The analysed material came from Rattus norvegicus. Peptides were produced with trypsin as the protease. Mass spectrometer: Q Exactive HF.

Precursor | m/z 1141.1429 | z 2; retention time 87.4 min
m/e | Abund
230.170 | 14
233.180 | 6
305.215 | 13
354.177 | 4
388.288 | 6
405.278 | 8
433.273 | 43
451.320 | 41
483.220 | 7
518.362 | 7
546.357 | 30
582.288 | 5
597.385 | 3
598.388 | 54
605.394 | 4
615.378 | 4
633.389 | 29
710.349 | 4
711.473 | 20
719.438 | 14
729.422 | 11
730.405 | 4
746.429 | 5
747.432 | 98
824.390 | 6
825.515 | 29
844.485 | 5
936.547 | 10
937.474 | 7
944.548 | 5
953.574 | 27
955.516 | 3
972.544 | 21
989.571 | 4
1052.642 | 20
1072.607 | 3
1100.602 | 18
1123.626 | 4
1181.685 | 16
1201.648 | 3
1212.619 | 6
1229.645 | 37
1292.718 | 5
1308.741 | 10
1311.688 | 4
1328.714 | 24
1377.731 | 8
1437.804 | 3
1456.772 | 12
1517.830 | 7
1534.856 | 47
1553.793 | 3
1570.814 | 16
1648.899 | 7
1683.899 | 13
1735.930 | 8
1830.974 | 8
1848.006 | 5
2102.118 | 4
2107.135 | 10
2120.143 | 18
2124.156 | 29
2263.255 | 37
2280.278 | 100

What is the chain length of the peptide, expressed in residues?
14 residues long.

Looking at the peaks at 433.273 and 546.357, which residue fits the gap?
The gap amounts to 113.084; the matching residue is leucine or isoleucine (L/I) at residue mass 113.084.

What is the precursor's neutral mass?
2280.271 Da; that is (m/z − 1.00728) times 2.

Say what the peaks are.
451.320 -> y1; 598.388 -> y2; 711.473 -> y3; 825.515 -> y4; 953.574 -> y5; 1052.642 -> y6; 1181.685 -> y7; 1437.804 -> y9; 1534.856 -> y10; 1648.899 -> y11; 1735.930 -> y12; 433.273 -> b1; 546.357 -> b2; 633.389 -> b3; 747.432 -> b4; 844.485 -> b5; 972.544 -> b6; 1100.602 -> b7; 1229.645 -> b8; 1328.714 -> b9; 1456.772 -> b10; 1570.814 -> b11; 1683.899 -> b12; 1830.974 -> b13; 936.547 -> y5-NH3; 1292.718 -> y8-NH3; 1517.830 -> y10-NH3; 615.378 -> b3-H2O; 729.422 -> b4-H2O; 730.405 -> b4-NH3; 955.516 -> b6-NH3; 1212.619 -> b8-NH3; 1311.688 -> b9-NH3; 1553.793 -> b11-NH3; 405.278 -> a1; 518.362 -> a2; 605.394 -> a3; 719.438 -> a4; 944.548 -> a6; 1072.607 -> a7; 1201.648 -> a8; 354.177 -> internal-PQQ; 483.220 -> internal-PQQE; 582.288 -> internal-PQQEV; 710.349 -> internal-PQQEVQ; 305.215 -> tag ion

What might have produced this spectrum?
(+304.21)-QLSNPQQEVQNIFK(+304.21)
Match confidence: very strong
Alternative assignments: none in contention

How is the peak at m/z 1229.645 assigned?
The peak at m/z 1229.645 is assigned to b8, which represents the first 8 residues (QLSNPQQE), charge 1+.

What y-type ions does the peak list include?
y1, y2, y3, y4, y5, y6, y7, y9, y10, y11 and y12.